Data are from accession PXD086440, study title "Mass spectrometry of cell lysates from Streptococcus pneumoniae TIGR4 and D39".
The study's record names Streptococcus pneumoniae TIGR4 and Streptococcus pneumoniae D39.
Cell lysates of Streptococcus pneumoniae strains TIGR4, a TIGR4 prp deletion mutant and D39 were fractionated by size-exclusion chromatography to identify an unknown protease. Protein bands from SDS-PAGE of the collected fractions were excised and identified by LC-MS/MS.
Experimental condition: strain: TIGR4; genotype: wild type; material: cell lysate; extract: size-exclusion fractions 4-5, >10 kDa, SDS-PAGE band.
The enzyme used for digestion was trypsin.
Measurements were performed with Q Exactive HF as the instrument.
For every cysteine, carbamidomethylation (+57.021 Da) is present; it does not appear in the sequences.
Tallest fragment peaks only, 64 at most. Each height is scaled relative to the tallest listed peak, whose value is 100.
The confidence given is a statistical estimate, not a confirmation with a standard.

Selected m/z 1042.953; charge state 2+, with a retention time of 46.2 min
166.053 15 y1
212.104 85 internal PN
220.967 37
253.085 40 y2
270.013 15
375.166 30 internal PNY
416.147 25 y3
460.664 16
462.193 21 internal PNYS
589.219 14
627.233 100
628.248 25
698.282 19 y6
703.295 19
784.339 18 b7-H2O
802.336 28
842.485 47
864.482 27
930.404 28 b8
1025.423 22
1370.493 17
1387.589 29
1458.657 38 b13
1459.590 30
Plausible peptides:
1) ESHPHDVQITNEAPNYSM[Oxidation], probable
Modified residues: oxidation on M18; Chemical formula: C87H129N25O33S; Share of listed intensity explained: 43%; Cleavages seen: 6 of 17; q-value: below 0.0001; Protein match: Inosine-5'-monophosphate dehydrogenase (guaB, A0A0H2ZNT2); Measured neutral mass: 2083.891 Da; Residues the ladder does not order: E1-Q8, I9-E12, P14-N15